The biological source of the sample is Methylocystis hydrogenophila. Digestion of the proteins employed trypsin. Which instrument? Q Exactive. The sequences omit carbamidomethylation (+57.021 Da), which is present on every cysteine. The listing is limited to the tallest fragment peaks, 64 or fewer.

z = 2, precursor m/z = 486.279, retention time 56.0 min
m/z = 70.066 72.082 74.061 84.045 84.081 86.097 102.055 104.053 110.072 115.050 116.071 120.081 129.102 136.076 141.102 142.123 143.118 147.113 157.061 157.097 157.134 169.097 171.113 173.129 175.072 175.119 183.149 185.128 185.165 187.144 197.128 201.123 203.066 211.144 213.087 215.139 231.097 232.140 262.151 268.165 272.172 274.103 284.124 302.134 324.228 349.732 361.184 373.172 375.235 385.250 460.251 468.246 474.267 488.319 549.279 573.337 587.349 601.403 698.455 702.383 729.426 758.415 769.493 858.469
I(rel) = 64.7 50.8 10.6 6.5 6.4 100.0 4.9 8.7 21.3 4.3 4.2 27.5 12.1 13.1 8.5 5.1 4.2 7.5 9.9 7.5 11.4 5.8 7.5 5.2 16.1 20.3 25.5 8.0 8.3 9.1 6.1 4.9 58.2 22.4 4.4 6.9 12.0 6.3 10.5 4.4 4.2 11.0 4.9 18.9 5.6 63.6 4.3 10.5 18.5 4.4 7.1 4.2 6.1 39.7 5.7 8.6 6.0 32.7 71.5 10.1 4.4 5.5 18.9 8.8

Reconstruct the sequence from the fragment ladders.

Precursor record: m/z 486.279 | charge 2+ | neutral mass 970.543 Da.

The y ions, taken from the C-terminus, build up from water plus a proton (19.018):
y1 175.119: +156.101 = R
y2 262.151: +87.032 = S
y3 375.235: +113.084 = L/I
y4 488.319: +113.084 = L/I
y5 601.403: +113.084 = L/I
y6 698.455: +97.052 = P
y7 769.493: +71.038 = A
Remainder from the last y ion to MH+: 202.06 = a gap consistent with A + M, or D + S

Reading the b ions from the N-terminus, with a proton (1.007) as the start:
b2 203.066: +202.059 = a gap consistent with A + M, or D + S
b3 274.103: +71.037 = A

Partial sequence: <gap 202.059>APLLLSR. L stands for leucine or isoleucine, which have the same mass.

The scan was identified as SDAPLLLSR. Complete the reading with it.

Gap 202.059 -> SD (202.059)
Whole peptide: calculated 970.545 Da, measured 970.543.

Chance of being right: 99%
Fragment ions: 70.066 immonium P, 86.097 immonium L/I, 141.102 int AP-CO, 169.097 int AP, 173.129 int LS-CO, 175.072 a2, 175.119 y1, 183.149 int PL-CO, 201.123 int LS, 203.066 b2, 211.144 int PL, 262.151 y2, 274.103 b3, 284.124 int DAP, 324.228 int PLL, 349.732 y6^2+, 375.235 y3, 385.250 y7^2+, 488.319 y4, 601.403 y5, 698.455 y6, 769.493 y7
Likely co-fragmented peptide: LGVELVEGR [z=2] - 171.113 b2, 232.140 y2, 361.184 y3, 460.251 y4, 573.337 y5, 858.469 y8